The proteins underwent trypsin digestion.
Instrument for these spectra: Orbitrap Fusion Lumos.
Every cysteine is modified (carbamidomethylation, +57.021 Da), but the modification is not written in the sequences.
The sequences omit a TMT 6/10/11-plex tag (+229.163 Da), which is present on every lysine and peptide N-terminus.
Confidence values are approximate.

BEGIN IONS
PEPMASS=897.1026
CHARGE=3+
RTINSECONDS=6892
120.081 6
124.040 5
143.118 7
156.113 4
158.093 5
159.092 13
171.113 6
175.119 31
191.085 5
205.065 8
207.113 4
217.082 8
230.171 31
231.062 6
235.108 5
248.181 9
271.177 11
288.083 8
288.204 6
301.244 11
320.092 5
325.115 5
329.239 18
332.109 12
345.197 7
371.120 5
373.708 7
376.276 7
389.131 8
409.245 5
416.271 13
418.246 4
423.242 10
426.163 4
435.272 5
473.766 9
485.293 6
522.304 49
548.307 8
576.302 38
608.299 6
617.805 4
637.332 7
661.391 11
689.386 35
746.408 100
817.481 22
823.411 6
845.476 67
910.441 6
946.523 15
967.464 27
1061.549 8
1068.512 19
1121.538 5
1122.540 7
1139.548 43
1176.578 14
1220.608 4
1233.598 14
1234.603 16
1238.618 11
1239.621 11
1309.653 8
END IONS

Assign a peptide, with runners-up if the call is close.
VSCLGVTDDGM[Oxidation]AVATGSWDSFLR
Confidence: very high, 99%

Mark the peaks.
746.41,b(5)
845.48,b(6)
522.30,y(4)
1139.55,y(10)
576.30,b(3)
689.39,b(4)
230.17,intact tag
175.12,y(1)
967.46,y(8)
817.48,a(6)
1068.51,y(9)
329.24,b(1)
1234.60,b(10) M+1
946.52,b(7)
1233.60,b(10)
1176.58,b(9)
416.27,b(2)
159.09,imm(W)
332.11,internal TDD
271.18,y(2)-NH3
1239.62,y(11) M+1
661.39,a(4)
1238.62,y(11)
301.24,a(1)
548.31,a(3)
288.08,internal DDG
217.08,internal TD
389.13,internal TDDG
205.07,internal GM[Oxidation]
1309.65,y(12)
1061.55,b(8)
637.33,y(5)
143.12,internal LG-CO
1122.54,y(10)-H2O M+1
120.08,imm(F)
910.44,y(7)
231.06,internal DD
823.41,y(6)
171.11,internal LG
288.20,y(2)
158.09,y(1)-NH3
1121.54,y(10)-H2O
435.27,y(3)
320.09,internal DGM[Oxidation]
235.11,internal SF
1220.61,y(11)-H2O
207.11,internal SF-CO
418.25,y(3)-NH3

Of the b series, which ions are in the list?
b1, b2, b3, b4, b5, b6, b7, b8, b9 and b10.

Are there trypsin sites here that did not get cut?
No missed sites.

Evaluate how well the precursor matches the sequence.
We calculate m/z 897.0982, so the error is +5.0 ppm.

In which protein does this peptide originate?
Guanine nucleotide-binding protein subunit beta-4 (Gnb4, P29387), residues 315 to 337.